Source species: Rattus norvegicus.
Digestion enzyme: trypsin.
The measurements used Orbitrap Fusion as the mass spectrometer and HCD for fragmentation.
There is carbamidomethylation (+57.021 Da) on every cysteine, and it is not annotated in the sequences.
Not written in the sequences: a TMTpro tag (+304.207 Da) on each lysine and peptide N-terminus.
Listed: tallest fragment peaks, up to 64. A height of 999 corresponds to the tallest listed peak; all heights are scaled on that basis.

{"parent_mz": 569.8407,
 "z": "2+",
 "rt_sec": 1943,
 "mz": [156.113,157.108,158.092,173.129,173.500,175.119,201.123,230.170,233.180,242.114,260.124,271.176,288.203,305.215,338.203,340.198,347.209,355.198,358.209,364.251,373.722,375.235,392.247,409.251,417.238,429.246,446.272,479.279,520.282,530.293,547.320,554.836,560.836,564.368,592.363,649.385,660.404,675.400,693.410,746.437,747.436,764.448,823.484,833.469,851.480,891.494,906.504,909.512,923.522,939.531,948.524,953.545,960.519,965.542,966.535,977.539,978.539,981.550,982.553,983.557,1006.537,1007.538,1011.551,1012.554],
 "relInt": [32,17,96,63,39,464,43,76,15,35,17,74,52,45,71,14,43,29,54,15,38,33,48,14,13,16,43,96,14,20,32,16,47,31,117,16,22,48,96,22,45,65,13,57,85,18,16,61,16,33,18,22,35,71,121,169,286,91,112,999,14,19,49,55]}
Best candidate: SSITGTLR [about even, 50%]; SSTIGTLR [less likely, 25%]
The order of two neighbouring residues is in doubt.
Measured neutral mass: 1137.667 Da
Fragment ions (top candidate): 157.108 = y1-H2O; 158.092 = y1-NH3; 175.119 = y1; 242.114 = internal TGT-H2O; 260.124 = internal TGT; 271.176 = y2-NH3; 288.203 = y2; 305.215 = cleaved tag; 364.251 = a1; 392.247 = b1; 429.246 = y4-NH3; 446.272 = y4; 479.279 = b2; 530.293 = y5-NH3; 547.320 = y5; 560.836 = parent-H2O^2+; 564.368 = a3; 592.363 = b3; 660.404 = y6; 675.400 = b4-H2O; 693.410 = b4; 747.436 = y7; 823.484 = a6; 833.469 = b6-H2O; 851.480 = b6